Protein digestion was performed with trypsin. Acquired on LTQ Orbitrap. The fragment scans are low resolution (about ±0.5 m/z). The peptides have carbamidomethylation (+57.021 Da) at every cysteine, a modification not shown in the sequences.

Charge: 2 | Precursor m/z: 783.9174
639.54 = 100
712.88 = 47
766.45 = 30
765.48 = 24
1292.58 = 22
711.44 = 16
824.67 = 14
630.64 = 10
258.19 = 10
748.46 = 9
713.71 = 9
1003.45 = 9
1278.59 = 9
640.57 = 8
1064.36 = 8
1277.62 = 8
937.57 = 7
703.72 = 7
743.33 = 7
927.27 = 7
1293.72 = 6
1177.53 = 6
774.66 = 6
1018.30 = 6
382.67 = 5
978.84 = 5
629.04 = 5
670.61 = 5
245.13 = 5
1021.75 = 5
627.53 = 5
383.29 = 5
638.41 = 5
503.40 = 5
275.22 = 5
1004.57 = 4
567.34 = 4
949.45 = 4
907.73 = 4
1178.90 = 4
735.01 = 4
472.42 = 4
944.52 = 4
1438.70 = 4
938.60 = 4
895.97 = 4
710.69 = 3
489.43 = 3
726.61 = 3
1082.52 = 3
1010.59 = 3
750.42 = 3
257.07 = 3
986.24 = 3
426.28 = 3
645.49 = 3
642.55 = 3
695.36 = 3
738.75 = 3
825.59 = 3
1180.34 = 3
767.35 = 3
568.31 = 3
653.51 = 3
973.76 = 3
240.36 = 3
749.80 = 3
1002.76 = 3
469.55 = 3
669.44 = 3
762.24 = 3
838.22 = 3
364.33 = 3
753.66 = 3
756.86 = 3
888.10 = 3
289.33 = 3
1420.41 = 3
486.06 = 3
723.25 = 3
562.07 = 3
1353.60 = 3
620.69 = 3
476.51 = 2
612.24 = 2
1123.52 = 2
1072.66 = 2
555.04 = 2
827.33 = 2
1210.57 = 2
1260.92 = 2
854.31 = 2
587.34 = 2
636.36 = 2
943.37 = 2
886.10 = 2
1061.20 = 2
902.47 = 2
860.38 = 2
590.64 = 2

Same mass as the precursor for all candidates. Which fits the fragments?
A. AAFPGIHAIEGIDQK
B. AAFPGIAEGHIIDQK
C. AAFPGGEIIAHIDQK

AAFPGGEIIAHIDQK (C).

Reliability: 99%
What each peak is: y12++ 639.54, y13++ 712.88, b13 1292.58, y6 711.44, y7 824.67, y2-NH3 258.19, y14++ 748.46, y12 1277.62, y8 937.57, b8 743.33, b13 isotope 1293.72, b12 1177.53, y4 503.40, y2 275.22, y8 isotope 938.60, b5-H2O 426.28, y7 isotope 825.59, b7-H2O 612.24, y10 1123.52